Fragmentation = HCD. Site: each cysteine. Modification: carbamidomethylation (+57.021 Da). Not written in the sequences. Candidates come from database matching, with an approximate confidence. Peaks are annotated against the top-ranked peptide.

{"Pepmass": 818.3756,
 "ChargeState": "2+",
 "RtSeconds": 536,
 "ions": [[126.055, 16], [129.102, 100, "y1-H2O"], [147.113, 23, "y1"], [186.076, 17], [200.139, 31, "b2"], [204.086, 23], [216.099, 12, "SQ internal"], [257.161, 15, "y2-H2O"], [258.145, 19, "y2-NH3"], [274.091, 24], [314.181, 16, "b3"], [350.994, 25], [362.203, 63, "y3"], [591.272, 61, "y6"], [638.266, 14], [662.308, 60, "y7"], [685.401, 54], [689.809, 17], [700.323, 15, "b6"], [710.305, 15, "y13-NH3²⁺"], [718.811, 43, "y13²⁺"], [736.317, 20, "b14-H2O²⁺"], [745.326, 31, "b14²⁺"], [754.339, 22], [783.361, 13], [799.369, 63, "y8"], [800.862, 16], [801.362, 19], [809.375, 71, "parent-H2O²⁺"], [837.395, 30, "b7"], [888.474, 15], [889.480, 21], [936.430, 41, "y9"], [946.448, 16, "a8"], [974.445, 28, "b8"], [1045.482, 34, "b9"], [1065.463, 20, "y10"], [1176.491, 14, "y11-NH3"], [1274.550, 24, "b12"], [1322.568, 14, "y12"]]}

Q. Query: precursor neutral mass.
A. Computed: 1634.737 Da. Method: (m/z − 1.00728) × 2.

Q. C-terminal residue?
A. Lysine [K].

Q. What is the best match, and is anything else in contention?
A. AKNEQEHHAGGDSQK [0.99]

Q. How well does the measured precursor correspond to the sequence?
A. That is an error of -1.9 ppm, since the calculated m/z is 818.3771.